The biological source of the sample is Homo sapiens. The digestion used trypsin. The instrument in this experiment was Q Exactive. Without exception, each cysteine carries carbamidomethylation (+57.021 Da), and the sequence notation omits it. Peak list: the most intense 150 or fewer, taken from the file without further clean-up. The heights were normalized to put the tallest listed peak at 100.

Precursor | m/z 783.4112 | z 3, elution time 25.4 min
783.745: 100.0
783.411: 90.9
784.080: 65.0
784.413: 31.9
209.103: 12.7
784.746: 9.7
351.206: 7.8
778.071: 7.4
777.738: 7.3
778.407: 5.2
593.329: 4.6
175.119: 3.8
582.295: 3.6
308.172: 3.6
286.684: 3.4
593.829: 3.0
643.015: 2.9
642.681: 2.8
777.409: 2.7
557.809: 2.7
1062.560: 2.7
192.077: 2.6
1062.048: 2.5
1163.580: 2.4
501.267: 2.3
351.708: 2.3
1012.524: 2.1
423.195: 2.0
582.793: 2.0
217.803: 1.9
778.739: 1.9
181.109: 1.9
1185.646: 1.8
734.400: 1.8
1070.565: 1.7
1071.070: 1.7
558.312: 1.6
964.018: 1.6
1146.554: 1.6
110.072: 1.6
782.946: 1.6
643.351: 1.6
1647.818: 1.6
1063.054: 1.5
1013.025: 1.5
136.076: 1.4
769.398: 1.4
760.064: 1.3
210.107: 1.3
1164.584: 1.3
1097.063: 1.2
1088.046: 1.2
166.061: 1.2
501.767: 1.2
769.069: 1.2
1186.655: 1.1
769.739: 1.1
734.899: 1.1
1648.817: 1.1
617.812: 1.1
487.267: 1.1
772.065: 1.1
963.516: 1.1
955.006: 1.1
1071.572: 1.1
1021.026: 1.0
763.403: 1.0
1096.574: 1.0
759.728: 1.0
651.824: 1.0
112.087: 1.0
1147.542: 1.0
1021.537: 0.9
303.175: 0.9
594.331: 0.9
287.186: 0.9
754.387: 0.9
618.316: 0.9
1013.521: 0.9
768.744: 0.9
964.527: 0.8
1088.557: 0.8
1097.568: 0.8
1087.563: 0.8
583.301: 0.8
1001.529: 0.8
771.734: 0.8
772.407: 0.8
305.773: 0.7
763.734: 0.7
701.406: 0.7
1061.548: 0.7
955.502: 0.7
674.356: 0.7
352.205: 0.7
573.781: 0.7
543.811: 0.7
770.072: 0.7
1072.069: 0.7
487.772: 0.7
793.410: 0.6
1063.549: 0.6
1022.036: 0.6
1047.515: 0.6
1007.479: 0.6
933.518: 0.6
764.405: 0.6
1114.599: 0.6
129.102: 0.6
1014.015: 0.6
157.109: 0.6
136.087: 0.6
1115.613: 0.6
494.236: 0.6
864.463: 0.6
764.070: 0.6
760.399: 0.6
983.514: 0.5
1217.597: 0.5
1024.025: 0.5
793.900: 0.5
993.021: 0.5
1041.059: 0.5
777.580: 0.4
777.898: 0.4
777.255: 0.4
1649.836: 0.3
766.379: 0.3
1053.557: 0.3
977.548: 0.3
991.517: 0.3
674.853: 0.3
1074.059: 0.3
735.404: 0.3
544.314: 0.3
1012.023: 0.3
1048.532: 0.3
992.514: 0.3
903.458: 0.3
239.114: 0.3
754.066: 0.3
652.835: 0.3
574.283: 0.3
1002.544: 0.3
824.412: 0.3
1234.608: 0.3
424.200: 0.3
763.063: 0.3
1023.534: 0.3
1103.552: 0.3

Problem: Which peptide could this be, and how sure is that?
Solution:
- AHVDALRTHLAPYSDELRQR, 0.99

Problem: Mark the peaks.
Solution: 110.072 [immonium H]; 112.087 [immonium R-NH3]; 136.076 [immonium Y]; 157.109 [y1-H2O]; 175.119 [y1]; 181.109 [a2]; 209.103 [b2]; 210.107 [b2 isotope]; 239.114 [TH internal]; 286.684 [y4^2+]; 287.186 [y4^2+ isotope]; 303.175 [y2]; 308.172 [b3]; 351.206 [y5^2+]; 351.708 [y5^2+ isotope]; 423.195 [b4]; 424.200 [b4 isotope]; 494.236 [b5]; 501.267 [b9^2+]; 501.767 [b9^2+ isotope]; 557.809 [b10^2+]; 558.312 [b10^2+ isotope]; 573.781 [y9-NH3^2+]; 574.283 [y9-NH3^2+ isotope]; 582.295 [y9^2+]; 582.793 [y9^2+ isotope]; 593.329 [b11^2+]; 593.829 [b11^2+ isotope]; 594.331 [b11^2+ 2nd isotope]; 617.812 [y10^2+]; 618.316 [y10^2+ isotope]; 674.356 [y11^2+]; 674.853 [y11^2+ isotope]; 701.406 [y5]; 759.728 [y19^3+]; 760.064 [y19^3+ isotope]; 760.399 [y19^3+ 2nd isotope]; 777.409 [precursor-H2O^3+]; 777.738 [precursor-NH3^3+]; 778.071 [precursor-NH3^3+ isotope]; 778.407 [precursor-NH3^3+ 2nd isotope]; 778.739 [precursor-NH3^3+ 3rd isotope]; 783.411 [precursor^3+]; 783.745 [precursor^3+ isotope]; 784.080 [precursor^3+ 2nd isotope]; 784.413 [precursor^3+ 3rd isotope]; 793.410 [y13^2+]; 824.412 [b15^2+]; 864.463 [b8]; 903.458 [y7]; 955.006 [y16-NH3^2+]; 955.502 [y16-NH3^2+ isotope]; 963.516 [y16^2+]; 964.018 [y16^2+ isotope]; 964.527 [y16^2+ 2nd isotope]; 983.514 [b9-H2O]; 1001.529 [b9]; 1012.023 [y17-H2O^2+]; 1012.524 [y17-NH3^2+]; 1013.025 [y17-NH3^2+ isotope]; 1013.521 [y17-NH3^2+ 2nd isotope]; 1014.015 [y17-NH3^2+ 3rd isotope]; 1021.026 [y17^2+]; 1023.534 [b18^2+]; 1061.548 [y18-H2O^2+]; 1062.048 [y18-NH3^2+]; 1070.565 [y18^2+]; 1071.070 [y18^2+ isotope]; 1071.572 [y18^2+ 2nd isotope]; 1072.069 [y18^2+ 3rd isotope]; 1087.563 [b19^2+]; 1114.599 [b10]; 1146.554 [y9-NH3]; 1163.580 [y9]; 1164.584 [y9 isotope]; 1185.646 [b11]; 1186.655 [b11 isotope]; 1217.597 [y10-NH3]; 1234.608 [y10]; 1647.818 [b15]; 1648.817 [b15 isotope]